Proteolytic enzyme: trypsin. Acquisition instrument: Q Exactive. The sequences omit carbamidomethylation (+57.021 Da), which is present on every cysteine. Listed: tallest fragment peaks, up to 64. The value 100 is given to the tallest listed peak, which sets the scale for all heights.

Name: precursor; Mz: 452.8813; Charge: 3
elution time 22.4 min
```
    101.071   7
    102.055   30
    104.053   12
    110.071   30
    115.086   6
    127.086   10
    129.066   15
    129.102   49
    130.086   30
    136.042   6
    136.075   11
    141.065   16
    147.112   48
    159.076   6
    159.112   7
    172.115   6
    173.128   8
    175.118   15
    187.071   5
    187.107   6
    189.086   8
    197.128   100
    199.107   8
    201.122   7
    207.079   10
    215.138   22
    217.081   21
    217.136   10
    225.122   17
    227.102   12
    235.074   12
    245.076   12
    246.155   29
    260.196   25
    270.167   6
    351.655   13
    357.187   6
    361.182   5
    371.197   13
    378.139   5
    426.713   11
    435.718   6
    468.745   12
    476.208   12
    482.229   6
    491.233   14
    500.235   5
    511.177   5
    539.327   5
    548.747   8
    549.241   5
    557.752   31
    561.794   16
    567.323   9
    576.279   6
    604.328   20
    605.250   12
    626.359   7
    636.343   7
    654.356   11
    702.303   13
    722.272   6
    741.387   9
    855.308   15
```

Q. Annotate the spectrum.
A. 101.071 (imm. Q), 102.055 (a1+), 110.071 (imm. H), 129.102 (y1-H2O+), 130.086 (y1-NH3+), 147.112 (y1+), 215.138 (a2+), 225.122 (b2-H2O+), 260.196 (y2+), 371.197 (y6++), 426.713 (y7-H2O++), 435.718 (y7++), 491.233 (y8-H2O++), 500.235 (y8++), 511.177 (internal DEEH), 548.747 (y9-H2O++), 549.241 (y9-NH3++), 557.752 (y9++), 604.328 (y5+), 741.387 (y6+)

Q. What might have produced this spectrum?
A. ELDEEHSQEIK
Confidence: secure
Could also be: none

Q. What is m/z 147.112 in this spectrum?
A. m/z 147.112 represents y1+, namely the last residue (K), charge 1+.

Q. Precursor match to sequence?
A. Theory gives m/z 452.8808; the error is then +1.2 ppm.

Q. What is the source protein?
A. non-specific serine/threonine protein kinase (SLK, A0A671WEK7), residues 1135 to 1145.

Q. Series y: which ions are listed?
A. y1, y2, y5, y6, y7, y8 and y9.